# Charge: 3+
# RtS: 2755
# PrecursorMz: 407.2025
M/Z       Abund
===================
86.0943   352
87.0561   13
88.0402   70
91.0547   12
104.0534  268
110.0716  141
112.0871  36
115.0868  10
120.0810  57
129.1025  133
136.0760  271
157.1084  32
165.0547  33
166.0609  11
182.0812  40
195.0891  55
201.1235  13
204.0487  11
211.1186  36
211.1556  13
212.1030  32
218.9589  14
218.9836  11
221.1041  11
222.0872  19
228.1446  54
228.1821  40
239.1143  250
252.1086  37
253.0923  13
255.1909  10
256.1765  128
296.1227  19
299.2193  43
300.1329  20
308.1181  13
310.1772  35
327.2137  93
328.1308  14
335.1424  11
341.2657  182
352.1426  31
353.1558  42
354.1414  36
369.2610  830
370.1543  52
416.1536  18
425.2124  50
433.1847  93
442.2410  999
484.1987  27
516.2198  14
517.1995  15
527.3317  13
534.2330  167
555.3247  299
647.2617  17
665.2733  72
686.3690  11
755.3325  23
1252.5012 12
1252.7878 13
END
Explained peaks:
b4 442.2410
L/I immonium 86.0943
b5 555.3247
Y immonium 136.0760
M immonium 104.0534
internal TH 239.1143
y4 534.2330
H immonium 110.0716
b3 327.2137
y3 433.1847
y5 665.2733
D immonium 88.0402
b2 228.1446
internal MTH 370.1543
b4-NH3 425.2124
a3 299.2193
internal THN 353.1558
y1 182.0812
internal HN 252.1086
b2-NH3 211.1186
R-NH3 immonium 112.0871
internal MTH-H2O 352.1426
internal MTHN 484.1987
y2 296.1227
y3-NH3 416.1536
y5-H2O 647.2617
y4-NH3 517.1995
y4-H2O 516.2198
a5 527.3317
N immonium 87.0561
b6 686.3690
internal TH-H2O 221.1041
ID: RAVDLMTHNY
Est. probability: 99%
Alternative assignments: none
Mods: none
Molecular formula: C52H82N16O16S
Theoretical neutral mass: 1218.5815 Da
Precursor mass error: +3.4 ppm
Explained intensity: 67%
Cleavages seen: 8 of 9
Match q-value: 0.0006
Measured neutral mass: 1218.586 Da
Residues the ladder does not order: R1-A2

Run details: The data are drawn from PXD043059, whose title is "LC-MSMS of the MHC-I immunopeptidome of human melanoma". The sample material stems from Homo sapiens. Sample details: extract: MHC class I immunoprecipitated peptides. The samples were not digested with a protease. Recorded on orbitrap.